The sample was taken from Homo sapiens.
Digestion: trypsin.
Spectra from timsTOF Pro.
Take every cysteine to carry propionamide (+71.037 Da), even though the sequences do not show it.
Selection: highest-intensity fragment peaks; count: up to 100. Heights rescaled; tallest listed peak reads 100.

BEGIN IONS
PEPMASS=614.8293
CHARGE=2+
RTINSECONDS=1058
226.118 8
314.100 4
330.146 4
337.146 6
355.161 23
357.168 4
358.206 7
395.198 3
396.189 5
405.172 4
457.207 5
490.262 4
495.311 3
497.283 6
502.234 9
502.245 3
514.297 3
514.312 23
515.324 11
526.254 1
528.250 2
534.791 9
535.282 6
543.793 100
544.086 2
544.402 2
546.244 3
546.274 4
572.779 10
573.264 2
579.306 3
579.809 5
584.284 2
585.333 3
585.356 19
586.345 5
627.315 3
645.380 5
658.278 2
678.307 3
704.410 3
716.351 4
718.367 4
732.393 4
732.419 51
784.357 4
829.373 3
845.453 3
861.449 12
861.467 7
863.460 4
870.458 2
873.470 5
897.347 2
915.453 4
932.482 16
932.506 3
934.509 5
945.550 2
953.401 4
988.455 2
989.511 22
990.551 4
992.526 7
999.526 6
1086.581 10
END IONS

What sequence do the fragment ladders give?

Precursor m/z = 614.8293, charge = 2+, neutral mass = 1227.644 Da.

The y ions, taken from the C-terminus, build up from water plus a proton (19.018):
y 514.312: +495.294 = a gap, not read here
y 585.356: +71.044 = A
y 732.419: +147.063 = F
y 861.467: +129.048 = E
y 932.506: +71.039 = A
y 989.511: +57.005 = G
y 1086.581: +97.070 = P
The last y ion falls 142.07 short of MH+, which corresponds to possibly A + A

From these steps alone: [142.07]PGAEFA[495.294].

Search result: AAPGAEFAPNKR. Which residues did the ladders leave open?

142.07: AA, 142.074 by calculation
495.294: PNKR, 495.292 by calculation
The whole peptide comes to 1227.636 Da, against 1227.644 measured.

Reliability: 0.99
Peak labels:
- 358.206: y6-NH3^2+
- 497.283: y4-NH3
- 502.234: internal-PGAEF
- 514.312: y4
- 534.791: y10-H2O^2+
- 535.282: y10-NH3^2+
- 543.793: y10^2+
- 579.306: y11^2+
- 585.356: y5
- 732.419: y6
- 861.467: y7
- 932.506: y8
- 989.511: y9
- 1086.581: y10